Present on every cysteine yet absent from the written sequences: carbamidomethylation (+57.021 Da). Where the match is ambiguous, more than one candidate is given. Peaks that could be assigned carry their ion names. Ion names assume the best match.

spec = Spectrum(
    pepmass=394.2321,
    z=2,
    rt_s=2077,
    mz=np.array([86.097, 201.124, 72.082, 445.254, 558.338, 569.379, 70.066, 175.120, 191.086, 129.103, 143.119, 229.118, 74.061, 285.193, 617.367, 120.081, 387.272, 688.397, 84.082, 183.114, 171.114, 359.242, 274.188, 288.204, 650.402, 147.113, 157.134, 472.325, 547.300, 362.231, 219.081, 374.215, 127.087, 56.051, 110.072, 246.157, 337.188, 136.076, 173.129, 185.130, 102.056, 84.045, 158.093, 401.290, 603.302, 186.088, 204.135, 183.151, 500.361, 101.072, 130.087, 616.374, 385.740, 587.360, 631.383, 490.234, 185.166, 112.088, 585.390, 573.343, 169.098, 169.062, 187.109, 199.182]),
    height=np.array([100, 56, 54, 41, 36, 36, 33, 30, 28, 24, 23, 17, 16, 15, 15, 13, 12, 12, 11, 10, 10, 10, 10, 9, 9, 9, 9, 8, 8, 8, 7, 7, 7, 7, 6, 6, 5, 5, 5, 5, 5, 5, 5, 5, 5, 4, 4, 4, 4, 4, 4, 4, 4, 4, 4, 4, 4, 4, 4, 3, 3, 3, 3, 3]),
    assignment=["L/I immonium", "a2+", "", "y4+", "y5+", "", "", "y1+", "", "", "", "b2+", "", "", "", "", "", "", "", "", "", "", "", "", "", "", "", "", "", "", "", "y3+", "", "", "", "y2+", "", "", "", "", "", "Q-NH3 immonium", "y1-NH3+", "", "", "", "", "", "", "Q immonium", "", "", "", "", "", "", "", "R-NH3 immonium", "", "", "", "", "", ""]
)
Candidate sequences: {"DLIAQAR as its M+1 isotope": "85%", "M(+15.99)AAPILR": "10%"}
PTMs: none; Share of listed intensity explained: 37%; Neutral mass: 786.450 Da (M+1 peak)

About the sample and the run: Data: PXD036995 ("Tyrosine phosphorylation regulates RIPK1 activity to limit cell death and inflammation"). The sample is from Homo sapiens. Recorded for this sample: strain: HEK293T; material: cells; genotype: overexpression of Flag-tagged human RIPK1; treatment: anti-Flag pull-down of Flag-RIPK1; extract: anti-Flag immunoprecipitate, in-gel tryptic digest. Digestion was done with trypsin. Note that the data were acquired on Orbitrap Fusion with HCD fragmentation.